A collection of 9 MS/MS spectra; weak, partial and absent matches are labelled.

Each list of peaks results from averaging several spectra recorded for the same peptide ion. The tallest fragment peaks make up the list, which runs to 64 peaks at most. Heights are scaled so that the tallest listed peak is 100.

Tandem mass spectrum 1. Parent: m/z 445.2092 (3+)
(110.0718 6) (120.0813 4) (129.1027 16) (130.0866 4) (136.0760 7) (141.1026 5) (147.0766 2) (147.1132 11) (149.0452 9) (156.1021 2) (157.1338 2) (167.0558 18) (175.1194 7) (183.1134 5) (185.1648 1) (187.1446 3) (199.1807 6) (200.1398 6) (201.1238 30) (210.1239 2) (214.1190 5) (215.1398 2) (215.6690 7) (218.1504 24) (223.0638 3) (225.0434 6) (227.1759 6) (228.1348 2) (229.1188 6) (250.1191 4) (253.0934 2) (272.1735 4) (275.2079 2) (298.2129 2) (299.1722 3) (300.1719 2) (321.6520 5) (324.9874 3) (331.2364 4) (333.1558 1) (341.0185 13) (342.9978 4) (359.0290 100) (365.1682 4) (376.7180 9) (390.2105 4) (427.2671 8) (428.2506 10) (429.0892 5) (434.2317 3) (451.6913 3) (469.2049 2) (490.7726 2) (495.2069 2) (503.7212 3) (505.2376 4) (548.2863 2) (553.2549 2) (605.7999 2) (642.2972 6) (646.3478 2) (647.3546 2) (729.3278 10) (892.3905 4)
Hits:
1. DLVNYSHDNTR | confident
Annotation: immonium H = 110.0718, immonium Y = 136.0760, y1 = 175.1194, a2 = 201.1238, b2 = 229.1188, y5++ = 321.6520, y6++ = 365.1682, y3 = 390.2105, y8-NH3++ = 495.2069, y8++ = 503.7212, y4 = 505.2376, y9++ = 553.2549, y5 = 642.2972, y6 = 729.3278, y7 = 892.3905

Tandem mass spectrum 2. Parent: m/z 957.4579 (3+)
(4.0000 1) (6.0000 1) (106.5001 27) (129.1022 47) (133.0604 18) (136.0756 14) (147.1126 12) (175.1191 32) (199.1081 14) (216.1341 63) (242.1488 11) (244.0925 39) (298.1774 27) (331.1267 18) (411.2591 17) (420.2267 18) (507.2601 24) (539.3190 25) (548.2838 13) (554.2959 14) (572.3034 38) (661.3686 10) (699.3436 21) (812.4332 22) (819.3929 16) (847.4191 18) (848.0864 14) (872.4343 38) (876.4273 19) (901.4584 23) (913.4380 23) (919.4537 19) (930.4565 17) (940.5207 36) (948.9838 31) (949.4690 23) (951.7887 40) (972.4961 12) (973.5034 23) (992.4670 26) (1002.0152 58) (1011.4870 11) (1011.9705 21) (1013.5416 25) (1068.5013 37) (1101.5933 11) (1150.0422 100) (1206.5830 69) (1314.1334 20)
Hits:
1. DQSKIYNYDSSLLQSDYSGLFRDR | probable
Annotation: immonium Y = 136.0756, y1 = 175.1191, internal-SK = 216.1341, internal-LQ = 242.1488, b2 = 244.0925, b3 = 331.1267, y8++ = 507.2601, b5-H2O = 554.2959, b5 = 572.3034, b14-H2O++ = 819.3929, y21+++ = 847.4191, y15++ = 872.4343, y22+++ = 876.4273, precursor-NH3+++ = 951.7887, y17++ = 1011.4870, y8 = 1013.5416, y18++ = 1068.5013, y19++ = 1150.0422, y20++ = 1206.5830, y22++ = 1314.1334

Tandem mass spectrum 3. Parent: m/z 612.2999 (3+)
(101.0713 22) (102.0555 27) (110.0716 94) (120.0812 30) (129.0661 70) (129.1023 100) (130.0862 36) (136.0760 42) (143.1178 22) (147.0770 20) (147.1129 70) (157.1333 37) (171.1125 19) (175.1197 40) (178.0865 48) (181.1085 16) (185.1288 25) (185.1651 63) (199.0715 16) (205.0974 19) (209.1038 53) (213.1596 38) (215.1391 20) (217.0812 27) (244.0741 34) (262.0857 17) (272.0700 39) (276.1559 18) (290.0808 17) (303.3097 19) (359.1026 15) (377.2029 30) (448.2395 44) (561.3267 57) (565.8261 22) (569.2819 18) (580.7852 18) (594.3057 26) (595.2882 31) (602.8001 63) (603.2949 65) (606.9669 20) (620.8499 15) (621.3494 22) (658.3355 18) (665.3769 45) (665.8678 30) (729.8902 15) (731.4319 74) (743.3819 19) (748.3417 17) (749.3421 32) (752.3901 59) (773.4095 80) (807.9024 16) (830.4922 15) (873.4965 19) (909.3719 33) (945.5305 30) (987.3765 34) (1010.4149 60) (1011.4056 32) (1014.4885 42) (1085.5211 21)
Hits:
1. EC[Carbamidomethyl]SEAQGKDVGIIATEK | confident
Annotation: immonium Q = 101.0713, a1 = 102.0555, y1-H2O = 129.1023, y1-NH3 = 130.0862, y1 = 147.1129, a2 = 262.0857, b2-H2O = 272.0700, y2 = 276.1559, b2 = 290.0808, b3-H2O = 359.1026, y3 = 377.2029, y4 = 448.2395, y5 = 561.3267, y11++ = 565.8261, y16+++ = 569.2819, y12-H2O++ = 620.8499, y12-NH3++ = 621.3494, y13++ = 665.3769, y13++ M+1 = 665.8678, y14++ = 729.8902, y7 = 731.4319, y15++ = 773.4095, y8 = 830.4922, y9 = 945.5305, b9-H2O = 987.3765

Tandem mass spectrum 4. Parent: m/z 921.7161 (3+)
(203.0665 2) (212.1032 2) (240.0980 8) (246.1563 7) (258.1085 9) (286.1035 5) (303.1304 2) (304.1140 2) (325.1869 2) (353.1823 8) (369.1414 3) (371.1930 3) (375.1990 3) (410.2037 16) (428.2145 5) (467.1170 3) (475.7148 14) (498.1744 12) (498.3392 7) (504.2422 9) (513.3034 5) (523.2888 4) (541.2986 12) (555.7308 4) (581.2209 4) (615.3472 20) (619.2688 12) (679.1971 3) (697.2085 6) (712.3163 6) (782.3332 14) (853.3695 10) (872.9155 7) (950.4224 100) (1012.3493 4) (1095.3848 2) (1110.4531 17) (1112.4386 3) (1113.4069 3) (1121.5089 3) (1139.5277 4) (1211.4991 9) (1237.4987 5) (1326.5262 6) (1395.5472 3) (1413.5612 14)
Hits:
1. EQLGLPSS[Phospho]DTEISDTC[Carbamidomethyl]PAYDEEAR | possible
2. EQLGLPS[Phospho]SDTEISDTC[Carbamidomethyl]PAYDEEAR | possible
3. EQLGLPSSDT[Phospho]EISDTC[Carbamidomethyl]PAYDEEAR | unlikely
These differ only in where the modification sits.
Annotation, assuming the first: internal-SD = 203.0665, b2-H2O = 240.0980, y2 = 246.1563, b2 = 258.1085, internal-SDT-H2O = 286.1035, internal-SDT = 304.1140, b3-H2O = 353.1823, b3 = 371.1930, y3 = 375.1990, b4-H2O = 410.2037, b4 = 428.2145, internal-PSS[Phospho]D = 467.1170, y8++ = 475.7148, y4 = 504.2422, a5 = 513.3034, b5-H2O = 523.2888, b5 = 541.2986, y9++ = 555.7308, y5 = 619.2688, internal-PSS[Phospho]DTE = 697.2085, y6 = 782.3332, y7 = 853.3695, y8 = 950.4224, y9 = 1110.4531, b11-H3PO4 = 1139.5277, y10 = 1211.4991, b11 = 1237.4987, y11 = 1326.5262, y12-H2O = 1395.5472, y12 = 1413.5612

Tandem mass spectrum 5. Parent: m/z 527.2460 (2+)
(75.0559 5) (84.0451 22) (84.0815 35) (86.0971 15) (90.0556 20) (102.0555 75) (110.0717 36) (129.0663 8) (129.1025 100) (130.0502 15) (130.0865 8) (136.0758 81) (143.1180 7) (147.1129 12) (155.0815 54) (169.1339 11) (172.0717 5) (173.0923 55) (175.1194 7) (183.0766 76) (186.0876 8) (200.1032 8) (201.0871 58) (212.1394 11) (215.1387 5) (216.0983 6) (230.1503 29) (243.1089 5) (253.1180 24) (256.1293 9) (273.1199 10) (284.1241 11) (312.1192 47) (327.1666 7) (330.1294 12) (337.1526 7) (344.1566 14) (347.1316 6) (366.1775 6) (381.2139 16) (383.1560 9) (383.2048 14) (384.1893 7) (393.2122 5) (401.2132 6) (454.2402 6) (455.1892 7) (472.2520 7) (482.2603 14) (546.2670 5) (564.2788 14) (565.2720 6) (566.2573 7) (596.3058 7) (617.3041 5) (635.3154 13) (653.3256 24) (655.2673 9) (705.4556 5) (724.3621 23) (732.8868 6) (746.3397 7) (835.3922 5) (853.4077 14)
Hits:
1. EAEAGNTKYA | confident
Annotation: immonium E-H2O = 84.0451, immonium K-NH3 = 84.0815, y1 = 90.0556, a1 = 102.0555, internal-AG = 129.0663, immonium Y = 136.0758, internal-GN = 172.0717, a2 = 173.0923, b2-H2O = 183.0766, b2 = 201.0871, internal-TK-H2O = 212.1394, internal-NT = 216.0983, internal-TK = 230.1503, internal-AGN = 243.1089, y2 = 253.1180, internal-GNT = 273.1199, b3-H2O = 312.1192, y6++ = 327.1666, b3 = 330.1294, internal-AGNT = 344.1566, y3 = 381.2139, b4-H2O = 383.1560, internal-TKY = 393.2122, internal-GNTK = 401.2132, y4 = 482.2603, y5 = 596.3058, y6-H2O = 635.3154, y6 = 653.3256, b7-H2O = 655.2673, y7 = 724.3621, y8-H2O = 835.3922, y8 = 853.4077

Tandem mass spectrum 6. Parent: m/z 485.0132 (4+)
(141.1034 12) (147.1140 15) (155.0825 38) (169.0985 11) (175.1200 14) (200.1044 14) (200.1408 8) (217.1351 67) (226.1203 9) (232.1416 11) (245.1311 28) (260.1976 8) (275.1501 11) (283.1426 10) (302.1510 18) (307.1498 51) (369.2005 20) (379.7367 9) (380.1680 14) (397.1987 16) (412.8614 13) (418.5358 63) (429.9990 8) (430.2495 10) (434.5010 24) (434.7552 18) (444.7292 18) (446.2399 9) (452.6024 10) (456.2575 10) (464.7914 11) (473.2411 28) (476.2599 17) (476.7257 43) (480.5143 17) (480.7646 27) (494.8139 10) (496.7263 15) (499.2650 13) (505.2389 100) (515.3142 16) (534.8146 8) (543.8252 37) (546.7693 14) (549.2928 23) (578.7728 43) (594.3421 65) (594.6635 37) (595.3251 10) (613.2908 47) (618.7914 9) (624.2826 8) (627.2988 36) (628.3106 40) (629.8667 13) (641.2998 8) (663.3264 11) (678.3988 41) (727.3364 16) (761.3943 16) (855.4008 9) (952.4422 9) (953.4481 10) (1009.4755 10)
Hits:
1. DSHGGKPATGTGIGLAVSRR | probable
Annotation: y1 = 175.1200, y7++ = 379.7367, y18++++ = 434.5010, y18++++ M+1 = 434.7552, y14+++ = 452.6024, y19++++ = 456.2575, y9++ = 464.7914, precursor-H2O++++ = 480.5143, precursor-NH3++++ = 480.7646, b11-NH3++ = 496.7263, b11++ = 505.2389, y10++ = 515.3142, y11-H2O++ = 534.8146, y11++ = 543.8252, y12++ = 594.3421, y13++ = 629.8667, y14++ = 678.3988, b11 = 1009.4755

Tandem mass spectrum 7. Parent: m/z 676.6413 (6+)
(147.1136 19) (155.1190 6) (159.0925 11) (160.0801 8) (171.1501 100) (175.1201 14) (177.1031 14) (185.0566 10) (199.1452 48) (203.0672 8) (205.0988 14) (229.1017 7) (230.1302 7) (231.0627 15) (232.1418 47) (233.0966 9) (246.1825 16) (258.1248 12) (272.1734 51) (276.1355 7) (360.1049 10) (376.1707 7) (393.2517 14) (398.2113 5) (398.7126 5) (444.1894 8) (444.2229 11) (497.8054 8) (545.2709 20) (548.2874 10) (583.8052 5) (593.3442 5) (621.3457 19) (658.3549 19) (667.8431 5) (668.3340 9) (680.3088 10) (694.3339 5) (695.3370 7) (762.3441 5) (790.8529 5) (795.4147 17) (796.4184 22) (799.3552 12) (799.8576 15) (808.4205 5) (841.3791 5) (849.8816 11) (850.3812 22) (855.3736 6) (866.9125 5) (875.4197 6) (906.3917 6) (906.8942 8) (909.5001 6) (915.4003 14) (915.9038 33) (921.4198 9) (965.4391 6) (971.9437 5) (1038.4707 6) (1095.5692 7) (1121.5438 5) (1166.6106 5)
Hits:
1. DPHGNIEC[Carbamidomethyl]VQTLDMM[Oxidation]PENFSDTRWAADIHITPDGR | unlikely
2. DPHGNIEC[Carbamidomethyl]VQTLDM[Oxidation]MPENFSDTRWAADIHITPDGR | unlikely
These differ only in where the modification sits.
Annotation, assuming the first: immonium W = 159.0925, y1 = 175.1201, y2 = 232.1418, y7++ = 398.2113, y4 = 444.2229, y5 = 545.2709, y6 = 658.3549, y7 = 795.4147

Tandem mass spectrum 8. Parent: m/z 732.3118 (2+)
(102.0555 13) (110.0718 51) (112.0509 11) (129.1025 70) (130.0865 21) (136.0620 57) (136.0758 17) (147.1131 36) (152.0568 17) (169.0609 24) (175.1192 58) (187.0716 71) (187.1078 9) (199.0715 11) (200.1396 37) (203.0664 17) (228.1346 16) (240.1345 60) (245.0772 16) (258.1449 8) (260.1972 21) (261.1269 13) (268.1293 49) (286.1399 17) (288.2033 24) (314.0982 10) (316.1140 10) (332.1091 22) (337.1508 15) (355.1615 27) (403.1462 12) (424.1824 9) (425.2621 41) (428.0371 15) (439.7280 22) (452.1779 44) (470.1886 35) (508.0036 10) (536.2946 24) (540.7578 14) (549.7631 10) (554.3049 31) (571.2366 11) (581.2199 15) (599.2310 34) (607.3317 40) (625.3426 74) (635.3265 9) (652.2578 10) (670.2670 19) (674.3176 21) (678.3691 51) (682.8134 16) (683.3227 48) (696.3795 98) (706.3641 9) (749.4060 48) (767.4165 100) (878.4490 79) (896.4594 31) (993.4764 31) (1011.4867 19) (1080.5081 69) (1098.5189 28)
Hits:
1. EGVS[Phospho]DEAAAEHIR | confident
Annotation: a1 = 102.0555, immonium H = 110.0718, b2-H2O = 169.0609, y1 = 175.1192, b2 = 187.0716, internal-DE = 245.0772, a3 = 258.1449, b3-H2O = 268.1293, b3 = 286.1399, y2 = 288.2033, internal-DEA = 316.1140, b4-H3PO4 = 355.1615, y3 = 425.2621, y8-H2O++ = 439.7280, b5-H3PO4 = 470.1886, y4-H2O = 536.2946, y10-H3PO4++ = 540.7578, y4 = 554.3049, b6-H3PO4 = 599.2310, y5-H2O = 607.3317, y5 = 625.3426, b7-H3PO4 = 670.2670, y6-H2O = 678.3691, precursor-H3PO4++ = 683.3227, y6 = 696.3795, y7-H2O = 749.4060, y7 = 767.4165, y8-H2O = 878.4490, y8 = 896.4594, y9-H2O = 993.4764, y9 = 1011.4867, y10-H3PO4 = 1080.5081

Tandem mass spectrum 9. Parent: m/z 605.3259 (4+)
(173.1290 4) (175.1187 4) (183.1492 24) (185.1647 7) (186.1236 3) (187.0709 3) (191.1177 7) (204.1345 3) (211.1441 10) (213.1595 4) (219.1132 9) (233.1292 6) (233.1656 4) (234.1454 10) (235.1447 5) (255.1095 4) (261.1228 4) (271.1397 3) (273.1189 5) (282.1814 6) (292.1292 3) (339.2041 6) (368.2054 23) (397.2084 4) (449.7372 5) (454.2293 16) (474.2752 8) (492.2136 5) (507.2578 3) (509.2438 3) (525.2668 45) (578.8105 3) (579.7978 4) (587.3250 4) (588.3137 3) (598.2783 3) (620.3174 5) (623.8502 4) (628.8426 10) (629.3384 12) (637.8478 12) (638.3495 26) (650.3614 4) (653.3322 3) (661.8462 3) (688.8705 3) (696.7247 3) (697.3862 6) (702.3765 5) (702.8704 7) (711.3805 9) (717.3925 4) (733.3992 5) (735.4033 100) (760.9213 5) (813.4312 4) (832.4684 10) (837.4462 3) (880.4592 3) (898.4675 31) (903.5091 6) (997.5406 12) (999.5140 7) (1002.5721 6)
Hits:
1. DRGYKLVAVGNTFVYPIAGYSK | confident
Annotation: internal-PI-CO = 183.1492, internal-LV-CO = 185.1647, internal-PI = 211.1441, internal-LV = 213.1595, internal-YP-CO = 233.1292, y2 = 234.1454, b2-NH3 = 255.1095, internal-YP = 261.1228, internal-VGN = 271.1397, internal-GNT = 273.1189, internal-PIA = 282.1814, internal-AGY = 292.1292, internal-PIAG = 339.2041, y7++ = 368.2054, y3 = 397.2084, y8++ = 449.7372, y4 = 454.2293, y5-H2O = 507.2578, y5 = 525.2668, b11-NH3++ = 578.8105, b11++ = 587.3250, b5 = 620.3174, b12-H2O++ = 628.8426, b12-NH3++ = 629.3384, b12++ = 637.8478, y6 = 638.3495, y19+++ = 697.3862, b13-H2O++ = 702.3765, b13-NH3++ = 702.8704, b13++ = 711.3805, y7-H2O = 717.3925, b6 = 733.3992, y7 = 735.4033, b14++ = 760.9213, b7 = 832.4684, y8-H2O = 880.4592, y8 = 898.4675, b8 = 903.5091, y9 = 997.5406, b9 = 1002.5721

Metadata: Sample organism: Escherichia coli. Ion dissociation was performed by HCD.